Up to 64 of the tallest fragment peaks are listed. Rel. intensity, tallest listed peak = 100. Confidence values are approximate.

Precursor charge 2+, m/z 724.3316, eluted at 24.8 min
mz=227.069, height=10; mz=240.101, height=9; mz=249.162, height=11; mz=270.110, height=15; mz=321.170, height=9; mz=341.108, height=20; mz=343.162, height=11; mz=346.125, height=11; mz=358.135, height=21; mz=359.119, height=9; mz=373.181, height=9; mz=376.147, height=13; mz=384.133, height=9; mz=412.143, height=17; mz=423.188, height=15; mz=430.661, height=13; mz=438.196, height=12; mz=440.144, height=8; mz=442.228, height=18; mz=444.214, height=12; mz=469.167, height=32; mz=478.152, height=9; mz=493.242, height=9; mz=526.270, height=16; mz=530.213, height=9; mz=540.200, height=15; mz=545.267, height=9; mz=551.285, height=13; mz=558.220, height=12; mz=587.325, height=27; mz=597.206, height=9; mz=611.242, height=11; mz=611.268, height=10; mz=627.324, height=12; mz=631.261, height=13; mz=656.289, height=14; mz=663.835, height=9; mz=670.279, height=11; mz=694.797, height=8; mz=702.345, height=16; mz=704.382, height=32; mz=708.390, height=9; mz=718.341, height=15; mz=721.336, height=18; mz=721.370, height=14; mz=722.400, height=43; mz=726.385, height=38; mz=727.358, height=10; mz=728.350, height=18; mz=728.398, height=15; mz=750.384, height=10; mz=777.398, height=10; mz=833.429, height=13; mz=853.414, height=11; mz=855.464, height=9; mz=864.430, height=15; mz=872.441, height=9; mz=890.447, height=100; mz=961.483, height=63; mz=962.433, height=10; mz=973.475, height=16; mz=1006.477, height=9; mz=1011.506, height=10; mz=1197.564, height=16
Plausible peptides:
  EDNQAGESEEVIK - 90%
Modified residues: none; Molecular formula: C58H94N16O27; Precursor error: +0.8 ppm; Share of listed intensity explained: 34%; Bonds covered: 5 of 12; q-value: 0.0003; Source protein: SEC12-like protein 2 (STL2P, Q39221); Protein positions: 136-148; Measured neutral mass: 1446.649 Da
Fragment annotation:
704.382,y6
833.429,y7
890.447,y8
961.483,y9
359.119,b3
558.220,b5
872.441,y8-H2O
227.069,b2-H2O
341.108,b3-H2O
469.167,b4-H2O
540.200,b5-H2O
346.125,internal-ESE
358.135,internal-DNQ

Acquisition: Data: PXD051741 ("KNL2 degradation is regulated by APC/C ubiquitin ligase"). The sample analysed here came from Arabidopsis thaliana. Sample conditions: extract: IgG bead affinity purification, in-gel tryptic digest. The digest was prepared with trypsin. Acquisition was done on maXis.